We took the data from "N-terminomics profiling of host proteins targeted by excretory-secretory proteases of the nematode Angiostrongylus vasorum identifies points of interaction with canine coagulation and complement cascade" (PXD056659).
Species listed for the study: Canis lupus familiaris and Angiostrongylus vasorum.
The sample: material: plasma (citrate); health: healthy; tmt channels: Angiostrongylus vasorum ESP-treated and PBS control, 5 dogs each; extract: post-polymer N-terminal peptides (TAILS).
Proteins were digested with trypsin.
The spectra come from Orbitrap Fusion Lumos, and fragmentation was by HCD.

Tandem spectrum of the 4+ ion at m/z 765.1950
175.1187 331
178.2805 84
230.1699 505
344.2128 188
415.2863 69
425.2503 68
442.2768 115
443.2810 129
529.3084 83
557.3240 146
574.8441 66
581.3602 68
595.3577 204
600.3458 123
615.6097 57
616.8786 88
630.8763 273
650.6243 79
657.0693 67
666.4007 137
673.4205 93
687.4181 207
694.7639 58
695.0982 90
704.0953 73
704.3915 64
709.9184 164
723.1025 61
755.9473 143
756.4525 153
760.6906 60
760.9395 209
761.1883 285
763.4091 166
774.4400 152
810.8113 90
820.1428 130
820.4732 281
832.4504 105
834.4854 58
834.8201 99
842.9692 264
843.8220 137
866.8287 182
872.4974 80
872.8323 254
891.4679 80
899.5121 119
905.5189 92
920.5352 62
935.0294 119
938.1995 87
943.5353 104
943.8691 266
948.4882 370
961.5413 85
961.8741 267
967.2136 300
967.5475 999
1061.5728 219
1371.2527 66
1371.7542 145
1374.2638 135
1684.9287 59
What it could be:
1. [+229.1629]-NVNFQK[+229.1629]AIHEK[+229.1629]LGQYASPVAR (prob. 99%)
PTMs: a TMT 6/10/11-plex tag on the N-terminus, a TMT 6/10/11-plex tag on K6 and a TMT 6/10/11-plex tag on K11 | Elemental formula: C130[13C]12H228N35[15N]3O36 | Mass error: +0.6 ppm | Matched intensity: 66% | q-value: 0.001 | Residues whose order the peaks leave open: P18-V19
What each peak is: 230.1699 -> cleaved tag; 948.4882 -> y9; 175.1187 -> y1; 761.1883 -> precursor-NH3⁴⁺ 13C; 820.4732 -> b10²⁺; 630.8763 -> b7²⁺; 842.9692 -> y13²⁺; 872.8323 -> b17³⁺; 1061.5728 -> y10; 760.9395 -> precursor-NH3⁴⁺; 687.4181 -> b8²⁺; 595.3577 -> b6²⁺; 344.2128 -> b1; 763.4091 -> y7; 709.9184 -> y11²⁺; 756.4525 -> b9²⁺ 13C; 774.4400 -> y12²⁺; 557.3240 -> b3; 755.9473 -> b9²⁺; 843.8220 -> b16³⁺; 666.4007 -> b11³⁺; 820.1428 -> b15³⁺; 443.2810 -> b2; 600.3458 -> y6; 899.5121 -> y14²⁺; 935.0294 -> y15²⁺; 442.2768 -> y4; 832.4504 -> b5; 834.8201 -> y18³⁺ 13C; 905.5189 -> y20³⁺; 938.1995 -> b19³⁺; 529.3084 -> y5; 872.4974 -> y19³⁺; 891.4679 -> y8; 704.0953 -> b12³⁺; 415.2863 -> a2; 425.2503 -> y4-NH3; 704.3915 -> b4; 723.1025 -> b13³⁺; 760.6906 -> precursor-H2O⁴⁺; 1684.9287 -> y13; 834.4854 -> y18³⁺